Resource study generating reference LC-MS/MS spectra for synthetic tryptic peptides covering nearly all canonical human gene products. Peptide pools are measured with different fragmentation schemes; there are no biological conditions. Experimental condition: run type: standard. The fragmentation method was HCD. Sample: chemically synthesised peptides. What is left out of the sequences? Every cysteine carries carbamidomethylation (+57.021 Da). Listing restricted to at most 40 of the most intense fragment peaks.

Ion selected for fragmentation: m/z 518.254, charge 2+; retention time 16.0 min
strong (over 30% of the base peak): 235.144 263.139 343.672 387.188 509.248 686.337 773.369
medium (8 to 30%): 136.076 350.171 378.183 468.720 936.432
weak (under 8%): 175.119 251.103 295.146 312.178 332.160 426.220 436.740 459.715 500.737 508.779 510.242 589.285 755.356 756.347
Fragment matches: 136.08 [Imm-Y] | 175.12 [y1] | 235.14 [a2] | 251.10 [internal YS] | 263.14 [b2] | 295.15 [y4²⁺] | 312.18 [y2] | 332.16 [b3-H2O] | 343.67 [y5²⁺] | 350.17 [b3] | 378.18 [y6-H2O²⁺] | 387.19 [y6²⁺] | 426.22 [y3] | 459.72 [y7-H2O²⁺] | 468.72 [y7²⁺] | 509.25 [p-H2O²⁺] | 589.29 [y4] | 686.34 [y5] | 755.36 [y6-H2O] | 756.35 [y6-NH3] | 773.37 [y6] | 936.43 [y7]
Proposed sequence: VYSPYNHR [near certain, 99%]
PTMs: none; Calculated monoisotopic mass: 1034.4934 Da; Share of listed intensity explained: 99%; Cleavages seen: 7 of 7; Neutral mass: 1034.493 Da; Residues the ladder does not order: none